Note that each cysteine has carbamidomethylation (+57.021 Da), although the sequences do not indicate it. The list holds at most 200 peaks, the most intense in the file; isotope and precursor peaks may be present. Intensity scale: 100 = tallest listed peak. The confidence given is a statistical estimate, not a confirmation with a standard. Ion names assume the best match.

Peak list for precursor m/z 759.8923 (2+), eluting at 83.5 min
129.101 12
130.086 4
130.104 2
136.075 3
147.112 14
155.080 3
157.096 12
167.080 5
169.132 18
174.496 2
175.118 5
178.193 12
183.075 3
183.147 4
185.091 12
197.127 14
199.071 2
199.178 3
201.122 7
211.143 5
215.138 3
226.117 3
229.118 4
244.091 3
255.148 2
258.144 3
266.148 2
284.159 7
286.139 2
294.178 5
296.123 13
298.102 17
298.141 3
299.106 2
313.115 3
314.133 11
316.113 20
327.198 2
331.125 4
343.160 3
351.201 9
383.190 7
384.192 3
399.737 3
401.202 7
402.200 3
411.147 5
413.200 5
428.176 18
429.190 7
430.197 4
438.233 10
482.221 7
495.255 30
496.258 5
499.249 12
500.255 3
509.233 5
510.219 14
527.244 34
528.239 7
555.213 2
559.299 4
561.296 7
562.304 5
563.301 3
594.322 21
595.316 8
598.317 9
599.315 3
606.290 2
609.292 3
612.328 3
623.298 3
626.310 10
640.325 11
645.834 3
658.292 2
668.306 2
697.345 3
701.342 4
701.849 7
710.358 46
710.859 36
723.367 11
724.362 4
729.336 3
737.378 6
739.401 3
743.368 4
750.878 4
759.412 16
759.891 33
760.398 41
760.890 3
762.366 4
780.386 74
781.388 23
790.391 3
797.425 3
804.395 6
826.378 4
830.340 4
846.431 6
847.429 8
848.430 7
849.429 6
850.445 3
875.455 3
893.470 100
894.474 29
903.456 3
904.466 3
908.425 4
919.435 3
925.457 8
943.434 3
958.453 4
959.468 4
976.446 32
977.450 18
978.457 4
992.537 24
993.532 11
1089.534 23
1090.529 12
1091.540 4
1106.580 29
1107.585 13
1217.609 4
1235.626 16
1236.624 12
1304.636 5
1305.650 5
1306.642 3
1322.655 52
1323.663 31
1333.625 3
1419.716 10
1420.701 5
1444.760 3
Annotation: 147.112 [y1+], 294.178 [y2+], 351.201 [y3+], 438.233 [y4+], 495.255 [y5+], 594.322 [y6+], 723.367 [y7+], 780.386 [y8+], 893.470 [y9+], 992.537 [y10+], 1106.580 [y11+], 1235.626 [y12+], 1322.655 [y13+], 1419.716 [y14+], 710.358 [y14++], 197.127 [b2+], 284.159 [b3+], 413.200 [b4+], 527.244 [b5+], 626.310 [b6+], 739.401 [b7+], 925.457 [b9+], 129.101 [y1-H2O+], 130.086 [y1-NH3+], 875.455 [y9-H2O+], 1217.609 [y12-H2O+], 1304.636 [y13-H2O+], 701.849 [y14-NH3++], 266.148 [b3-H2O+], 509.233 [b5-H2O+], 510.219 [b5-NH3+], 908.425 [b9-NH3+], 169.132 [a2+], 499.249 [a5+], 598.317 [a6+], 759.891 [prec++], 157.096 [internal VG], 167.080 [internal PS-H2O], 185.091 [internal PS], 201.122 [internal EV-CO], 229.118 [internal EV], 244.091 [internal EN], 286.139 [internal GEV], 296.123 [internal PSE-H2O], 313.115 [internal SEN-H2O], 314.133 [internal PSE], 331.125 [internal SEN], 343.160 [internal ENV], 428.176 [internal PSEN], 640.325 [internal PSENVL], 130.104 [y1-H2O+ isotope], 496.258 [y5+ isotope], 500.255 [a5+ isotope], 599.315 [a6+ isotope], 710.859 [y14++ isotope], 760.398 [prec++ isotope], 781.388 [y8+ isotope], 894.474 [y9+ isotope], 993.532 [y10+ isotope], 1107.585 [y11+ isotope], 1236.624 [y12+ isotope], 1305.650 [y13-H2O+ isotope], 1306.642 [y13-H2O+ 2nd isotope], 1323.663 [y13+ isotope]
Best candidate: VPSENVLGEVGSGFK (99%)
Mods: none; Elemental formula: C67H107N17O23; Monoisotopic mass: 1517.7726 Da; Bonds covered: 14 of 14; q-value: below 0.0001; Organism: Homo sapiens; Precursor neutral mass: 1517.770 Da

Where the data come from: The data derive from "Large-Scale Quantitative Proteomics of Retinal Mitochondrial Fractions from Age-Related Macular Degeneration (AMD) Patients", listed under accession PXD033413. Taxon: Homo sapiens. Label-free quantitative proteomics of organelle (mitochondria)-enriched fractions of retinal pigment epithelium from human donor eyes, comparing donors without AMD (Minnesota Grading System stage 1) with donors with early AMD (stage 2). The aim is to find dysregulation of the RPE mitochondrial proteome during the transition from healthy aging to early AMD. The sample: material: retinal pigment epithelium, organelle-enriched fraction; clinical group: early AMD (Minnesota Grading System stage 2). Peptides were produced with trypsin as the protease. Tandem mass spectra were obtained on Orbitrap Fusion Lumos.